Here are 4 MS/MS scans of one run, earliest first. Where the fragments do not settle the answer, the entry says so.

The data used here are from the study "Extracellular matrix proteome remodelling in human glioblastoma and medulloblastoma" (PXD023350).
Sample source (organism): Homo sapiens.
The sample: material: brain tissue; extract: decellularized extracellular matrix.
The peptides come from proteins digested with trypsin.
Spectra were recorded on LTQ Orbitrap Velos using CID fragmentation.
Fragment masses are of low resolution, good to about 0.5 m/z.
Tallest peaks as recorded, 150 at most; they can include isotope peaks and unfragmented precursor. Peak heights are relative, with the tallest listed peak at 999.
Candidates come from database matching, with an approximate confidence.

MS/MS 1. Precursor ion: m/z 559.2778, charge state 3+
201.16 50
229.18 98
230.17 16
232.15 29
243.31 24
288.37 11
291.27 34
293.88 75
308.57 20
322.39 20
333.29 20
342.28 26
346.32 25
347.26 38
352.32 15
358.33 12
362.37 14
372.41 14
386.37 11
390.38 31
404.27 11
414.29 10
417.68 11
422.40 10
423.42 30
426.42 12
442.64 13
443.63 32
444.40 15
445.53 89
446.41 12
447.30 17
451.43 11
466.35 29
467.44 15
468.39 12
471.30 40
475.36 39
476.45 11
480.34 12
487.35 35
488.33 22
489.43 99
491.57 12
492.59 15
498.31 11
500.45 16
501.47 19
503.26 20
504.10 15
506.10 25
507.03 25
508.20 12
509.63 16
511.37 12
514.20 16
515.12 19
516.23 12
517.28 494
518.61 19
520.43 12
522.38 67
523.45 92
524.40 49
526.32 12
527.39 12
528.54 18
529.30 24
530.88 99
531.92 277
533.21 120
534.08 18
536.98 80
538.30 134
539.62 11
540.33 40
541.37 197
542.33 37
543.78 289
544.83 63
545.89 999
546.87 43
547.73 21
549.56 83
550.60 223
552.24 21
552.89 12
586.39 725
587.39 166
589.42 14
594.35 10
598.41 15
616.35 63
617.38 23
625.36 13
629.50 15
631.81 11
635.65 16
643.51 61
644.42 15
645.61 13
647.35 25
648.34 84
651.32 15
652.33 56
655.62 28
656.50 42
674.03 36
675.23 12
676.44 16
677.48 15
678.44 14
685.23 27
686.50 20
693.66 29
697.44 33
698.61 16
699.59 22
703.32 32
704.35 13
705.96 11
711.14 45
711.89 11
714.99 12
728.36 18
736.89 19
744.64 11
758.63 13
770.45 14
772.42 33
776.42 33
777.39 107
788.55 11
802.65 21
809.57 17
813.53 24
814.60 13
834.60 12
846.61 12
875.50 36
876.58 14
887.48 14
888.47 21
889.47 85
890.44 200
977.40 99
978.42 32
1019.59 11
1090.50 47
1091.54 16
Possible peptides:
* [Carbamidomethyl]-TPC[Carbamidomethyl]TVSC[Carbamidomethyl]NIPVVSGK, favoured
Annotated peaks:
b9++: 545.89
y6: 586.39
b4: 517.28
y6 M+1: 587.39
y10++: 530.88
y5 or b8++: 489.43
b8: 977.40
b5: 616.35
b9: 1090.50
y13++: 711.14
y5-H2O: 471.30
y9++: 487.35
y3: 291.27
b8 M+1: 978.42
b6: 703.32
y4: 390.38
y8: 813.53
b5 M+1: 617.38
y7: 699.59
b9 M+1: 1091.54
y8 M+1: 814.60
b6 M+1: 704.35

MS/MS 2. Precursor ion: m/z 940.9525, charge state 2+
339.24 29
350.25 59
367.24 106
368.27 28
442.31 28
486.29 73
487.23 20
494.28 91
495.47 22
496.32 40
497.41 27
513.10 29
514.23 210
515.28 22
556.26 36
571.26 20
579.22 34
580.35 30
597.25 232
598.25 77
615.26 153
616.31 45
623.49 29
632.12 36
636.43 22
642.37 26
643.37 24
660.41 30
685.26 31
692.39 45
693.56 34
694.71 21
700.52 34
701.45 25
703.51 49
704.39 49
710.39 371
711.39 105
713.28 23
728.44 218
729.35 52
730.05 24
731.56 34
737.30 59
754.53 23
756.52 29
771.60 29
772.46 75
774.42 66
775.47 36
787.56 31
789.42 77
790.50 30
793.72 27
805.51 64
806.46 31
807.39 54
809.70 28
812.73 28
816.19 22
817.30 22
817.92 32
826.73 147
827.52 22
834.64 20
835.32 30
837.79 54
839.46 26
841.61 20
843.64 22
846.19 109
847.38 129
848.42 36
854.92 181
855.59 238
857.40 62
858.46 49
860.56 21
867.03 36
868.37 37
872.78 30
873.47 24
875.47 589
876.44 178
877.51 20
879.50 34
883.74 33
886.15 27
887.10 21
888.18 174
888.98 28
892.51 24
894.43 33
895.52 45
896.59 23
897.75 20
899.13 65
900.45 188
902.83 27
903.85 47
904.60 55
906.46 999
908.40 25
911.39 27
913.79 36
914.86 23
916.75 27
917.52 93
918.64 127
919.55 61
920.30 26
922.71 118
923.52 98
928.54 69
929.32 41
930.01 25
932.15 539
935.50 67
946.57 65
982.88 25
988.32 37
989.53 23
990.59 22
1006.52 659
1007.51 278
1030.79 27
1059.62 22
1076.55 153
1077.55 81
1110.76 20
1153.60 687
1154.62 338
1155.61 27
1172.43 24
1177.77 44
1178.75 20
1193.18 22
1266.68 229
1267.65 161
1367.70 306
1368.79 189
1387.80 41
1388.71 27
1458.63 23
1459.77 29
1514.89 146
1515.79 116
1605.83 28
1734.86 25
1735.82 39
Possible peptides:
* [Carbamidomethyl]-DGHFTLFAPTNEAFEK, uncertain
* DGH[Carbamidomethyl]FTLFAPTNEAFEK, outside chance
Annotated peaks under the best match:
y10: 1153.60
y9: 1006.52
b7: 875.47
precursor-H2O++: 932.15
b6-H2O: 710.39
y10 M+1: 1154.62
y12: 1367.70
y9 M+1: 1007.51
b5-H2O: 597.25
y11: 1266.68
b6: 728.44
b4: 514.23
y12 M+1: 1368.79
y15++: 854.92
b7 M+1: 876.44
y11 M+1: 1267.65
b5: 615.26
y14++: 826.73
y13: 1514.89
a7: 847.38
y13 M+1: 1515.79
y15-H2O++: 846.19
b3: 367.24
b6-H2O M+1: 711.39
y8-H2O: 917.52
y4: 494.28
b5-H2O M+1: 598.25
a4: 486.29
b8-H2O: 928.54
y8: 935.50
b8: 946.57
b7-H2O: 857.40
y6: 737.30
b6 M+1: 729.35
b5 M+1: 616.31
b12: 1387.80
b4-H2O: 496.32
y5: 623.49
a3: 339.24
b14: 1605.83
b3 M+1: 368.27
b12 M+1: 1388.71
b15: 1734.86
b13: 1458.63
b4 M+1: 515.28
y4 M+1: 495.47

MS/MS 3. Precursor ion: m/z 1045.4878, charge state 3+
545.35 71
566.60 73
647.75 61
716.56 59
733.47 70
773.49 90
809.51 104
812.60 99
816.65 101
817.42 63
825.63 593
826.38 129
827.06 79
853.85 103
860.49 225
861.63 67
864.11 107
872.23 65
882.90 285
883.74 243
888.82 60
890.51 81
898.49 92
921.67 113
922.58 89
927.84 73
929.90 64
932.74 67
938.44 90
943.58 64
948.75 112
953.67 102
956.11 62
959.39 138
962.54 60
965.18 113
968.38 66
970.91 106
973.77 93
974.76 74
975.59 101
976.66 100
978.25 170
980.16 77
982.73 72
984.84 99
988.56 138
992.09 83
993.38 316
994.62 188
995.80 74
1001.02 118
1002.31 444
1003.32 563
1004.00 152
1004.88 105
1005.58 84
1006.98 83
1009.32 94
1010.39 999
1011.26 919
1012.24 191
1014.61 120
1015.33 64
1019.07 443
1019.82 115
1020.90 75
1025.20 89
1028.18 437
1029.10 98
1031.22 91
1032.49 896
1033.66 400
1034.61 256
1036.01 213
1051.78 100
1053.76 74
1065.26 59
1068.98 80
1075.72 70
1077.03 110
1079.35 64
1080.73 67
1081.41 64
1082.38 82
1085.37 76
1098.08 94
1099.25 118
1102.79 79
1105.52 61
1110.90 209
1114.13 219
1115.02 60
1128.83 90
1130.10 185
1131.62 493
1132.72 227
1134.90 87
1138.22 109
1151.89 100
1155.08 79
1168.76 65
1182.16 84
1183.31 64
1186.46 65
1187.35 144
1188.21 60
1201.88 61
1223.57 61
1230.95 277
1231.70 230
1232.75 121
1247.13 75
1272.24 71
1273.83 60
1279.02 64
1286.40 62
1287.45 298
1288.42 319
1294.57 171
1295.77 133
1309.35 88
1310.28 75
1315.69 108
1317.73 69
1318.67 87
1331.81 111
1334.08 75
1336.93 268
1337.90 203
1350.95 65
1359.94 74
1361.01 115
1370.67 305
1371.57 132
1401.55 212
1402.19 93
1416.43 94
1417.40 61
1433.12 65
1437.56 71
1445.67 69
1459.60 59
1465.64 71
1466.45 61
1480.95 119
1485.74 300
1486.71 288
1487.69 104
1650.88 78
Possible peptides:
* FWEVISDEH[Carbamidomethyl]GIDPSGNYVGDSDLQLER, uncertain
* FWEVISDE[Carbamidomethyl]HGIDPSGNYVGDSDLQLER, outside chance
* FWEVISD[Carbamidomethyl]EHGIDPSGNYVGDSDLQLER, outside chance
Annotated peaks under the best match:
y9: 1032.49
y15++: 825.63
y10: 1131.62
b17++: 1002.31
y9 M+1: 1033.66
b17-H2O++: 993.38
b11: 1370.67
b12: 1485.74
b12 M+1: 1486.71
y16++: 882.90
y24++: 1336.93
y10 M+1: 1132.72
y7: 860.49
y11: 1294.57
y21++: 1187.35
b11 M+1: 1371.57
b26++: 1480.95
b20++: 1138.22
b15++: 864.11
y8: 975.59
b25++: 1416.43
y6: 773.49
y4: 545.35
y13: 1465.64
y13++: 733.47
y7 M+1: 861.63
y13 M+1: 1466.45

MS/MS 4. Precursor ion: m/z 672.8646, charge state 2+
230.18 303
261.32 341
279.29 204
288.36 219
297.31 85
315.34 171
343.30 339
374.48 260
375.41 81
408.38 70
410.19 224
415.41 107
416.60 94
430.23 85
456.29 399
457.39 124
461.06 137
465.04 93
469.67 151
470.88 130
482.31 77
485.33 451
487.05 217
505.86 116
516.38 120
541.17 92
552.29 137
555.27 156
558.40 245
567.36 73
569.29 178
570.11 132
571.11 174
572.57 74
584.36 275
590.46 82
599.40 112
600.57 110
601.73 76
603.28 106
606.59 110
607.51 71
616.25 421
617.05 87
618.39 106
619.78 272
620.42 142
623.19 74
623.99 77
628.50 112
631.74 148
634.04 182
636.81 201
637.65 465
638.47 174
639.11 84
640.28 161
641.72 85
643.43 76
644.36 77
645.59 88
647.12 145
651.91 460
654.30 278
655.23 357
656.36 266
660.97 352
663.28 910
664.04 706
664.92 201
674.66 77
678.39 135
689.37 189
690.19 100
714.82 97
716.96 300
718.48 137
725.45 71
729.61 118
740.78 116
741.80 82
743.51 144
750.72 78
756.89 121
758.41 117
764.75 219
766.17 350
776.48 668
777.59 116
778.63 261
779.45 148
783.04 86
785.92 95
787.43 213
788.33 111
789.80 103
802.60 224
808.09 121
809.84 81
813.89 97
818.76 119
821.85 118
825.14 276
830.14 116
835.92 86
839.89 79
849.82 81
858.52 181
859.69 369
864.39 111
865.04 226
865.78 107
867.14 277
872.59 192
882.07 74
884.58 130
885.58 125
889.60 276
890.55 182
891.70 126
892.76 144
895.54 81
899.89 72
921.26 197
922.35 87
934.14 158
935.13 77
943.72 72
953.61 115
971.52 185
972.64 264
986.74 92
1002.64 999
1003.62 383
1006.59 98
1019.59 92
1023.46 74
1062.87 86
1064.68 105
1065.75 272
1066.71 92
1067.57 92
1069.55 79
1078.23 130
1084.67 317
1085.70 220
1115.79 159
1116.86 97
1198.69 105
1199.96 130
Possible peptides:
* [Carbamidomethyl]-DGIILC[Carbamidomethyl]ELINK, favoured
* D[Carbamidomethyl]GIILC[Carbamidomethyl]ELINK, outside chance
Annotated peaks under the best match:
y8: 1002.64
y6: 776.48
b4: 456.29
y8 M+1: 1003.62
y2: 261.32
b3: 343.30
b9: 1084.67
b2: 230.18
y7: 889.60
b9 M+1: 1085.70
y7-NH3: 872.59
b8: 971.52
y7 M+1: 890.55
b7: 858.52
a3: 315.34
y9: 1115.79
b4 M+1: 457.39
y6 M+1: 777.59
b8-H2O: 953.61
b10: 1198.69
y9 M+1: 1116.86